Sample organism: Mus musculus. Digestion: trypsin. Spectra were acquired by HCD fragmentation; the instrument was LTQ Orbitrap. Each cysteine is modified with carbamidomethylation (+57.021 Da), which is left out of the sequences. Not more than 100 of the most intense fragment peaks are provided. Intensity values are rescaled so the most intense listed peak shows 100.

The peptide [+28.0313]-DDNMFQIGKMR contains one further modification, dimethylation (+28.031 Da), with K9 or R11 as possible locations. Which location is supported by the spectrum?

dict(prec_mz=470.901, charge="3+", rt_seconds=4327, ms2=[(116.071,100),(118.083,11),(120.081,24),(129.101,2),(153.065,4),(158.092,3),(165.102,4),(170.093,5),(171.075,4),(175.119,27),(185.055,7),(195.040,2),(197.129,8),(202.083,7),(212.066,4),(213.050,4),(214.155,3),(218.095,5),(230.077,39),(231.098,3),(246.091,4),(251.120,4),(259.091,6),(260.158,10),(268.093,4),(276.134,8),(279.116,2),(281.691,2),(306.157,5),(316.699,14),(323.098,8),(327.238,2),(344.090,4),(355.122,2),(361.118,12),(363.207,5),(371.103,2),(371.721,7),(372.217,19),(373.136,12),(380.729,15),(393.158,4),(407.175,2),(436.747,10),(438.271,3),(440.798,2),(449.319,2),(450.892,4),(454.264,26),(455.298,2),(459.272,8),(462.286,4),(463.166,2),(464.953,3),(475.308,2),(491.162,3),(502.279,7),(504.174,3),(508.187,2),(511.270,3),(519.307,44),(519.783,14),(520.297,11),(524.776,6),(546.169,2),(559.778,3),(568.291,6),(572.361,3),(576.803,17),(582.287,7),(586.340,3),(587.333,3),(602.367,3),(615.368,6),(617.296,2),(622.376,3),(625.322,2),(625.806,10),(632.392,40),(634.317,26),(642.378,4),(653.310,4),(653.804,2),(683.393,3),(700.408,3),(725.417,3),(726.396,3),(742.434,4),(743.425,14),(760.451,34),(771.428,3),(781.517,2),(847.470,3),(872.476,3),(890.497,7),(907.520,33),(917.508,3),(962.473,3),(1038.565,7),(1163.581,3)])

The answer is K9, corresponding to [+28.0313]-DDNMFQIGK[+28.0313]MR. ion(s): y1 at 175.119 and y2 at 306.157 | fits: K9 | does not fit: R11.

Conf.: probable
Assignments: {"a1": 116.071, "immonium F": 120.081, "y1-NH3": 158.092, "y1": 175.119, "int(DN-CO)": 202.083, "int(GK[+28.0313])": 214.155, "int(NM-CO)": 218.095, "int(DN)": 230.077, "a2": 231.098, "int(NM)": 246.091, "int(MF-CO)": 251.120, "b2": 259.091, "y4++": 260.158, "int(FQ)": 276.134, "int(MF)": 279.116, "y2": 306.157, "y5++": 316.699, "int(IGK[+28.0313])": 327.238, "b3-H2O": 355.122, "int(DNM)": 361.118, "y6-NH3++": 372.217, "b3": 373.136, "y6++": 380.729, "int(NMF)": 393.158, "int(MFQ)": 407.175, "y7++": 454.264, "int(QIGK[+28.0313])": 455.298, "y3": 462.286, "y4-NH3": 502.279, "b4": 504.174, "int(DNMF)": 508.187, "y8-NH3++": 511.270, "y4": 519.307, "y8++": 519.783, "y9-NH3++": 568.291, "y9++": 576.803, "y5-NH3": 615.368, "y10-NH3++": 625.806, "y5": 632.392, "y10++": 634.317, "y6-NH3": 743.425, "y6": 760.451, "y7-NH3": 890.497, "y7": 907.520, "y8": 1038.565}